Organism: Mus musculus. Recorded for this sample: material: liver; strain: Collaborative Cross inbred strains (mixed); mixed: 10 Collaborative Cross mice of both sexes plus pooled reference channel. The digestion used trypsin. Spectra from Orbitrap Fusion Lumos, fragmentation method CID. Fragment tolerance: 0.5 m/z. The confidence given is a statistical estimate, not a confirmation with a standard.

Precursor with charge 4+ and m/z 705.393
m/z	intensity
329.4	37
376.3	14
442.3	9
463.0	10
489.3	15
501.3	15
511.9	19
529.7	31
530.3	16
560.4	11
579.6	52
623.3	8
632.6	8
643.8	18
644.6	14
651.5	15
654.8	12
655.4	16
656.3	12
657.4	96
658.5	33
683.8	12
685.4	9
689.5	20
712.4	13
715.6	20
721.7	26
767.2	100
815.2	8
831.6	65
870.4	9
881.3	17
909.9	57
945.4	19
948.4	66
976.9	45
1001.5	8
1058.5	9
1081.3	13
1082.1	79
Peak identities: y1 +K[+229.1629] 376.3; y2 +I 489.3; y3 +A 560.4; y4 +P 657.4; y4^2 329.4; y7^2 +GPI 463.0; y14^2 831.6; y15^2 +V 881.3; y16^2 +G 909.9; y17^2 +A 945.4; b2 +[+229.1629]-IV 442.3; b4 +SW 715.6; b7 +SQA 1001.5; b8 +G 1058.5; b9^2 +V 579.6; b14^2 870.4; b16^2 +GV 948.4; b17^2 +G 976.9; a3 or b7^2 501.3; y4 iso1 658.5
Top candidate: [+229.1629]-IVSWSQAGVEPSVM[+15.9949]GVGPIPAIK[+229.1629] + a sodium ion in place of a proton (+21.982 Da) (site open) (confidence 0.90)